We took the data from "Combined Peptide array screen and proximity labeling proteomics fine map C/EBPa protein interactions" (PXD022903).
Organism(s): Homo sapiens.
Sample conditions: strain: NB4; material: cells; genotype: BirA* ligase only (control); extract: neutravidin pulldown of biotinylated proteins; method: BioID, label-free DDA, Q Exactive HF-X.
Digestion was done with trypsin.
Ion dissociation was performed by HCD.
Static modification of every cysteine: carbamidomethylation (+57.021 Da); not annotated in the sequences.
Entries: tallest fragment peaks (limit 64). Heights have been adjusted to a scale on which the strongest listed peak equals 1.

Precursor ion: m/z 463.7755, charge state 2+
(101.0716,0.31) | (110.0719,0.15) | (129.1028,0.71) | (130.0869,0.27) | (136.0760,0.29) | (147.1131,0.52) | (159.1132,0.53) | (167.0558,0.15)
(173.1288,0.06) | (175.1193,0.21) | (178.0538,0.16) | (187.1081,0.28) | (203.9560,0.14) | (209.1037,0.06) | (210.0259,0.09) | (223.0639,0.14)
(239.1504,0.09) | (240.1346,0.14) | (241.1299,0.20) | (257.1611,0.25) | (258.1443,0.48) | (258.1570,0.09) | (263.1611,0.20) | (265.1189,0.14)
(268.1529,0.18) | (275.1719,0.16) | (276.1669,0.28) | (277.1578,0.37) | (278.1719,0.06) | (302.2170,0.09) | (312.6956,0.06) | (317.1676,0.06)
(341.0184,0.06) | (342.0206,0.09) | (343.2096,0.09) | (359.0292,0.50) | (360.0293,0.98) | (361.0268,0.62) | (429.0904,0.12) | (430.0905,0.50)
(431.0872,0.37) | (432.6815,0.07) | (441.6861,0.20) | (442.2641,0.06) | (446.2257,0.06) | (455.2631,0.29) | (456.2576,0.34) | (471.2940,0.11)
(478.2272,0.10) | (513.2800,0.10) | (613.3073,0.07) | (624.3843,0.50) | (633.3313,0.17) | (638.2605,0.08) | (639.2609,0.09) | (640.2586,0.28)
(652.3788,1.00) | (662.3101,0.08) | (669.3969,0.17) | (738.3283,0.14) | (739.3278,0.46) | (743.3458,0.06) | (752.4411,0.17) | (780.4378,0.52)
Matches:
1) TRPTPVQK	98%
Chemical formula: C40H71N13O12
Share of listed intensity explained: 43%
Backbone bonds with an ion: 5 of 7
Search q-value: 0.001
Order not shown by the fragments: T1-R2, P3-T4
Matched peaks: 147.1131 = y1, 275.1719 = y2, 471.2940 = y4, 669.3969 = y6, 258.1570 = b2, 456.2576 = b4, 277.1578 = b5 2+, 652.3788 = b6, 780.4378 = b7, 129.1028 = y1-H2O, 130.0869 = y1-NH3, 257.1611 = y2-H2O, 258.1443 = y2-NH3, 241.1299 = b2-NH3, 268.1529 = b5-H2O 2+, 624.3843 = a6, 752.4411 = a7, 455.2631 = parent-NH3 2+, 101.0716 = imm Q